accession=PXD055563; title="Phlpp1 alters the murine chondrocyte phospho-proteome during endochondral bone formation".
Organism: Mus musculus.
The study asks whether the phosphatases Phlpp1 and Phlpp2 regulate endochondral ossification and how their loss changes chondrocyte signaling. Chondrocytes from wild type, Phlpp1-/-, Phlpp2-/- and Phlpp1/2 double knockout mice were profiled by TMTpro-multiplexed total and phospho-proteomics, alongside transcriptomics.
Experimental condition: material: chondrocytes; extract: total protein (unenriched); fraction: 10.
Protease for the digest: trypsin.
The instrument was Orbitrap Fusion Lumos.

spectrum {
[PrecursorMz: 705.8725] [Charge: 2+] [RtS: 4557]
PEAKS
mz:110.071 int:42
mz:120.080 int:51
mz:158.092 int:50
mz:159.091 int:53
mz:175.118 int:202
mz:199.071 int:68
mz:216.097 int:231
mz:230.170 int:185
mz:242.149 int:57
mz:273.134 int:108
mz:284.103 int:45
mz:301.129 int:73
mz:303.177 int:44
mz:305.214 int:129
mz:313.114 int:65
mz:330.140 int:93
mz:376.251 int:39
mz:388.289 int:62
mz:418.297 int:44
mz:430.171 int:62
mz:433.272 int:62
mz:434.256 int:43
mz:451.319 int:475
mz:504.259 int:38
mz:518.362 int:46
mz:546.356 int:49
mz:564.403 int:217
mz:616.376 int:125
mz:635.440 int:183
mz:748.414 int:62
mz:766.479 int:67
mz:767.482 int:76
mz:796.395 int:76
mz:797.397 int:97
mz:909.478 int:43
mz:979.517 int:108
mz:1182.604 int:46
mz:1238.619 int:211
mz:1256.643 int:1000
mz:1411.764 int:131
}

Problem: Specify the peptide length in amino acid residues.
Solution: It contains 9 residues.

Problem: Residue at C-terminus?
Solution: K (lysine).

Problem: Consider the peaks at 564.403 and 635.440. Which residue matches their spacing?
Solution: Here the gap is 71.037, a match for alanine (A) with its residue mass of 71.037.

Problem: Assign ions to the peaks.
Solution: 451.32 y1 +K[TMTpro] | 564.40 y2 +I | 635.44 y3 +A | 766.48 y4 +M | 216.10 b2 +SQ | 330.14 b3 +N | 199.07 b2-NH3 | 313.11 b3-NH3 | 430.17 int(NWE) | 159.09 immonium W | 305.21 cleaved tag

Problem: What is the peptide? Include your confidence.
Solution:
#1 SQNWEMAIK[TMTpro], 99%

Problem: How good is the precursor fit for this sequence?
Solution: Against the calculated m/z of 705.8722, the error is +0.5 ppm.

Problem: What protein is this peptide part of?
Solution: Peptidyl-prolyl cis-trans isomerase D (Ppid, Q9CR16), residues 236 to 244.

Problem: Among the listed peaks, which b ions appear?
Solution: b2 and b3.